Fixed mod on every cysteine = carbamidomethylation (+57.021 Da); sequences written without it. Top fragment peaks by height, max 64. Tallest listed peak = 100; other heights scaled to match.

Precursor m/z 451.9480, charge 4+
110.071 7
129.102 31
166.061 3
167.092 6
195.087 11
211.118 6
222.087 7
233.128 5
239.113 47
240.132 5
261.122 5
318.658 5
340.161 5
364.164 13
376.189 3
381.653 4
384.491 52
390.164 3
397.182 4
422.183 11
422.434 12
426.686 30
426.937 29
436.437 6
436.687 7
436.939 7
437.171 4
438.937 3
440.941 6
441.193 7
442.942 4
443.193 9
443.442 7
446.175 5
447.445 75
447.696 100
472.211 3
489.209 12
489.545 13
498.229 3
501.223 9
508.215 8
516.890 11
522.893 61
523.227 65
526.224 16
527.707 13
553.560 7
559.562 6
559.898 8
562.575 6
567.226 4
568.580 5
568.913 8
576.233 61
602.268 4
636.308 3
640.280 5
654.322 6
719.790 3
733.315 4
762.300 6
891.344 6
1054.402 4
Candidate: THTGEKPYECTHCGK, 99%
Theoretical neutral mass: 1803.7669 Da
Explained intensity: 84%
Order taken from the database: C13-G14
Peaks accounted for:
110.071 7 imm. H
129.102 31 y1-18
166.061 3 n/a
167.092 6 n/a
195.087 11 n/a
211.118 6 a2
222.087 7 n/a
233.128 5 int(PY-28)
239.113 47 b2
240.132 5 n/a
261.122 5 int(PY)
318.658 5 b6-18^2+
340.161 5 b3
364.164 13 y3
376.189 3 b7^2+
381.653 4 y6^2+
384.491 52 y9^3+
390.164 3 int(PYE)
397.182 4 b4
422.183 11 n/a
422.434 12 n/a
426.686 30 y14^4+
426.937 29 y14^4+ isotope
436.437 6 n/a
436.687 7 n/a
436.939 7 n/a
437.171 4 y7-18^2+
438.937 3 n/a
440.941 6 n/a
441.193 7 n/a
442.942 4 n/a
443.193 9 n/a
443.442 7 n/a
446.175 5 y7^2+
447.445 75 precursor-18^4+
447.696 100 precursor-17^4+
472.211 3 n/a
489.209 12 y12^3+
489.545 13 y12^3+ isotope
498.229 3 a5
501.223 9 y4
508.215 8 b5-18
516.890 11 n/a
522.893 61 y13^3+
523.227 65 y13^3+ isotope
526.224 16 b5
527.707 13 y8^2+
553.560 7 b14^3+
559.562 6 n/a
559.898 8 n/a
562.575 6 n/a
567.226 4 y9-18^2+
568.580 5 y14^3+
568.913 8 y14^3+ isotope
576.233 61 y9^2+
602.268 4 y5
636.308 3 b6-18
640.280 5 y10^2+
654.322 6 b6
719.790 3 n/a
733.315 4 y12^2+
762.300 6 y6
891.344 6 y7
1054.402 4 y8

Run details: Experimental condition: run type: standard. The spectra were recorded with HCD fragmentation. These are synthetic peptides, not a digest.